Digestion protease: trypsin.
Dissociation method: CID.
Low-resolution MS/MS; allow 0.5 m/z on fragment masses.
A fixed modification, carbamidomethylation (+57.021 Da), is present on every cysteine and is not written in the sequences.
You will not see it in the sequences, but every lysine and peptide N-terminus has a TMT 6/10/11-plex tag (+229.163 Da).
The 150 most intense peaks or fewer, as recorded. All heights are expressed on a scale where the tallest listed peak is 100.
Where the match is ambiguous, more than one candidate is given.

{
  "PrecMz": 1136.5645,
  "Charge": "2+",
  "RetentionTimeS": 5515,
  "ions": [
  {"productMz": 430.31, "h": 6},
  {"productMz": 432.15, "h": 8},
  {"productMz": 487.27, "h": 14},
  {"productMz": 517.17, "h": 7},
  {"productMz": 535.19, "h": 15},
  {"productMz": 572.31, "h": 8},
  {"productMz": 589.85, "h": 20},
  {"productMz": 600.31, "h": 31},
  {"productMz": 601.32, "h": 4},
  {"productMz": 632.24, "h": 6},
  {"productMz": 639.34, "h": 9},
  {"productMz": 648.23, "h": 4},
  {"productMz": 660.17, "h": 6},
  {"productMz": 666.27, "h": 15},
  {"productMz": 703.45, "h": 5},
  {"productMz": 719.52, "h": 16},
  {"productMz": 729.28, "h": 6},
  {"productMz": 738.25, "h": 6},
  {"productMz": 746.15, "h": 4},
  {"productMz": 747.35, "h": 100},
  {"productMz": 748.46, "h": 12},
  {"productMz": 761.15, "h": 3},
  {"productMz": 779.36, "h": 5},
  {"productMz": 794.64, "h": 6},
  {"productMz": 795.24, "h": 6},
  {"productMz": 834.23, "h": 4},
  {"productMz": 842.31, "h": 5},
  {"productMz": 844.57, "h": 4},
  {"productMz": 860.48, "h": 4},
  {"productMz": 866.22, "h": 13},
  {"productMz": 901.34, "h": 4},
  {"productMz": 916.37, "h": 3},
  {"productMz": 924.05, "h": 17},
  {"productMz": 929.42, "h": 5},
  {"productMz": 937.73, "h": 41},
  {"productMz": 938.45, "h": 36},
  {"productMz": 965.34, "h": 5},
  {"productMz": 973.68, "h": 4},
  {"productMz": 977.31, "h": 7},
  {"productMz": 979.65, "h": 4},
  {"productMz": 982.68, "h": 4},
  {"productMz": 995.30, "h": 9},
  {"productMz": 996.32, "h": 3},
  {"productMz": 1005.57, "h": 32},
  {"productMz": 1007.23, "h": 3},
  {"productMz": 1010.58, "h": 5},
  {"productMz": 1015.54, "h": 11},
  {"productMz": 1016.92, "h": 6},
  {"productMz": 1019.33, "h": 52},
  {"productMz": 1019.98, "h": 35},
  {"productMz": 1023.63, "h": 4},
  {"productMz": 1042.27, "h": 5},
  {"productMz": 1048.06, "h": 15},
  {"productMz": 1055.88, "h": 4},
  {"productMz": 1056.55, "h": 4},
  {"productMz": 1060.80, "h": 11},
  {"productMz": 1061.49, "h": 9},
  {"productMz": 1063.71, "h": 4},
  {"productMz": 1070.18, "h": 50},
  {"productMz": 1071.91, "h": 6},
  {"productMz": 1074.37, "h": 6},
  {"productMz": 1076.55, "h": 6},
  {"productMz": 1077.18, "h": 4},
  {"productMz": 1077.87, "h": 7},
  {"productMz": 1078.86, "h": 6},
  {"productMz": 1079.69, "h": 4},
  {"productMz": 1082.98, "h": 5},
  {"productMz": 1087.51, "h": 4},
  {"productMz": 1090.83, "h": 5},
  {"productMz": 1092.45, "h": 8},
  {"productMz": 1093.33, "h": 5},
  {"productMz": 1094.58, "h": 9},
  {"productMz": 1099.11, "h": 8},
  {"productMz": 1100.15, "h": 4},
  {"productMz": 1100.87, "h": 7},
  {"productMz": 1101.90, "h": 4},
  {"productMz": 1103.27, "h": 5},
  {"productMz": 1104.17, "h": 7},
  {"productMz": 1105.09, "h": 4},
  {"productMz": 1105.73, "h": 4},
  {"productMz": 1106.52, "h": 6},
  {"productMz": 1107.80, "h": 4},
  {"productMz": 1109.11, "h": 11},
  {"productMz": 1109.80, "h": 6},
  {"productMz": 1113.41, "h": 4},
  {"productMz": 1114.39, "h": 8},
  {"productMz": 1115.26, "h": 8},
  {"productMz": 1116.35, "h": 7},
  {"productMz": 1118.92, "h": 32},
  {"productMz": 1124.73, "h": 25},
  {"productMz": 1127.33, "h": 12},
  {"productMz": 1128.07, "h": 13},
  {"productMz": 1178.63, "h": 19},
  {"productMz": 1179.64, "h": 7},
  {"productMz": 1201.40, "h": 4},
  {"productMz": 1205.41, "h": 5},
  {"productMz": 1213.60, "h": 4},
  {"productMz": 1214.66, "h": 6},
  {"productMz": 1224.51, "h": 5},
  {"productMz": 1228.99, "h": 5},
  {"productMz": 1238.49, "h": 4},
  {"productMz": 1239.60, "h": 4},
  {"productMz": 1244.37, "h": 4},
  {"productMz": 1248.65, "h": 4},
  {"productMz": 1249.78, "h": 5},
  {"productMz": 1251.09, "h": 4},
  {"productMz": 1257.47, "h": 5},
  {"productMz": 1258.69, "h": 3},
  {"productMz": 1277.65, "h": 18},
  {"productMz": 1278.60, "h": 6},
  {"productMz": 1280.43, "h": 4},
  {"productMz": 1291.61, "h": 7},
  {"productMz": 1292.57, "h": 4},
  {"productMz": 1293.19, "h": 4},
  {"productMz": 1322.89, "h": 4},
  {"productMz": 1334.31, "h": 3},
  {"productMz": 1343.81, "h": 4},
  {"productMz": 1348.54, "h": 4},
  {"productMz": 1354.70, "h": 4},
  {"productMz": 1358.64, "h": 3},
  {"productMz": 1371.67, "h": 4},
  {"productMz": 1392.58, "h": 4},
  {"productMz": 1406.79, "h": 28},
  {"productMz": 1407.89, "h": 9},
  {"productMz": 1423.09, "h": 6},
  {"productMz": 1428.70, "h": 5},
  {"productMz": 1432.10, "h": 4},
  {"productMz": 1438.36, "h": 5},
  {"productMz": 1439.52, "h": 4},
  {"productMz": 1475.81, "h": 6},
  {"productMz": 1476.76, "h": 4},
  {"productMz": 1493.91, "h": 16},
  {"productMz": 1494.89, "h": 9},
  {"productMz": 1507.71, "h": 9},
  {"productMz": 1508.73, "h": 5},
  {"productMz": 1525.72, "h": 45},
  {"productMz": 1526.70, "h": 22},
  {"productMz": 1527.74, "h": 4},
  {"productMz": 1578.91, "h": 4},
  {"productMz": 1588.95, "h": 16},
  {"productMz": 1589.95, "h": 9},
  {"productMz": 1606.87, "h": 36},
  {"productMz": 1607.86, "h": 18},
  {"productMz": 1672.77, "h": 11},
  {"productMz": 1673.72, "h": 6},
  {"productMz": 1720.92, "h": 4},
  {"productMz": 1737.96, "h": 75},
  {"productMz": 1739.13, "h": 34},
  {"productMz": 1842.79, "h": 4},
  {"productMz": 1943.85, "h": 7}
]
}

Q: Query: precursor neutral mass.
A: 2271.114 Da [(m/z − 1.00728) × 2].

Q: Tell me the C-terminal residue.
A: The residue is aspartate (D).

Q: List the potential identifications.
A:
1. VTGLFPGNYVESIMHYTD (99%)

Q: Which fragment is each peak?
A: 430.31 b2+, 487.27 b3+, 517.17 y4-H2O+, 535.19 y4+, 572.31 a4+, 600.31 b4+, 601.32 b4+ isotope, 648.23 y5-H2O+, 666.27 y5+, 719.52 a5+, 747.35 b5+, 748.46 b5+ isotope, 779.36 y6+, 844.57 b6+, 866.22 y7+, 938.45 b15++, 995.30 y8+, 996.32 y8+ isotope, 1015.54 b8+, 1019.98 b16++, 1070.18 b17++, 1076.55 y9-H2O+, 1094.58 y9+, 1127.33 precursor-H2O++, 1178.63 b9+, 1179.64 b9+ isotope, 1257.47 y10+, 1277.65 b10+, 1278.60 b10+ isotope, 1371.67 y11+, 1406.79 b11+, 1407.89 b11+ isotope, 1428.70 y12+, 1475.81 b12-H2O+, 1493.91 b12+, 1494.89 b12+ isotope, 1507.71 y13-H2O+, 1525.72 y13+, 1526.70 y13+ isotope, 1588.95 b13-H2O+, 1589.95 b13-H2O+ isotope, 1606.87 b13+, 1607.86 b13+ isotope, 1672.77 y14+, 1673.72 y14+ isotope, 1720.92 b14-NH3+, 1737.96 b14+, 1739.13 b14+ isotope, 1842.79 y16+, 1943.85 y17+